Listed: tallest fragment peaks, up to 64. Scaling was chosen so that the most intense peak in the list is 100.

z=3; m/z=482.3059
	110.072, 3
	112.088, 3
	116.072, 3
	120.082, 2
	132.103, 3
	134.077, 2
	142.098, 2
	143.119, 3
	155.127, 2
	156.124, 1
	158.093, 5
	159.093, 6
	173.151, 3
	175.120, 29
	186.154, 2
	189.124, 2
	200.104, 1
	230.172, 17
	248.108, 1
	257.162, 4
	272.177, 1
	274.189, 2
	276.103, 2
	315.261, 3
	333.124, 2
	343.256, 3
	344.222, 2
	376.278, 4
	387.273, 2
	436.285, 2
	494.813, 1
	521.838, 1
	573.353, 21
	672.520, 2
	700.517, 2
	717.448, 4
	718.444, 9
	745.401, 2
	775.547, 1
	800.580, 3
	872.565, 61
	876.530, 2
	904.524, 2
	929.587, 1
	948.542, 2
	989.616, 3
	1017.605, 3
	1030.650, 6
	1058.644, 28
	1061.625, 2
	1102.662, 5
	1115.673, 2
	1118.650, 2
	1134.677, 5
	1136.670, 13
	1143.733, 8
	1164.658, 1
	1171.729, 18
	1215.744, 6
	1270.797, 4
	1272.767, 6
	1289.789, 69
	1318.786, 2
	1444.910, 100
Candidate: [+229.1629]-LK[+229.1629]GDWLVR
Certainty: confident, 99%
Monoisotopic mass: 1443.8968 Da
Error: -0.6 ppm
Bond coverage: 6 of 7
Protein match: Alcohol dehydrogenase (H16_A3330, Q0K6H2)
Protein's organism: Cupriavidus necator
Measured neutral mass: 1443.896 Da
Order not fixed by the main ion series: G3-D4
Peak annotations:
  112.088 immonium R-NH3
  158.093 y1-NH3
  159.093 immonium W
  175.120 y1
  230.172 intact tag
  257.162 y2-NH3
  274.189 y2
  315.261 a1
  343.256 b1
  387.273 y3
  573.353 y4
  672.520 a2
  700.517 b2
  745.401 y6
  872.565 b4
  1030.650 a5
  1058.644 b5
  1102.662 y7
  1143.733 a6
  1171.729 b6
  1270.797 b7
  1444.910 p

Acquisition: In terms of species, the sample is from Cupriavidus necator H16. Recorded for this sample: strain: H16; material: cells. Proteins were cut into peptides with trypsin. Which instrument? Q Exactive. These are deconvoluted peaks, so an ion of higher charge, the precursor included, can appear at its 1+ m/z.